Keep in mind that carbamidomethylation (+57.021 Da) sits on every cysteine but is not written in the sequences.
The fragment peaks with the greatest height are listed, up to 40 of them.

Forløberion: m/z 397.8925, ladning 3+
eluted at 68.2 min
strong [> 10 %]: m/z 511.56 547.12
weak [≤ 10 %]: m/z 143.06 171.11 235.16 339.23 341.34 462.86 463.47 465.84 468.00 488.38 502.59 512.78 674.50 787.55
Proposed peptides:
1. VAPHLWLRAE, probability 0.99
Chemical formula: C56H86N16O13 | Calculated monoisotopic mass: 1190.6560 Da | Precursor mass error: -0.3 ppm | Intensity explained: 91% | Cleavages seen: 6 of 9 | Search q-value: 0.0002 | From protein: Saccharopine dehydrogenase [NAD(+), L-lysine-forming] (lys3, Q09694) | Neutral mass: 1190.656 Da | Stretches of unproven order: L7-E10
Fragment ions: 143.06 a2, 171.11 b2, 462.86 y7++, 488.38 y4, 502.59 y8-H2O++, 511.56 y8++, 547.12 y9++, 674.50 y5, 787.55 y6

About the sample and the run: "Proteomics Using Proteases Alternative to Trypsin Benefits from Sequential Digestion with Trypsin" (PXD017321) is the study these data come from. The analysed material came from Schizosaccharomyces pombe OY26. Sample conditions: strain: oy26; material: whole cell lysate; extract: in-gel digest with GluC. The protein sample was treated with Glu-C for digestion. Fragmentation was carried out by CID, with LTQ Orbitrap Elite as the instrument. Fragment masses are of low resolution, good to about 0.5 m/z.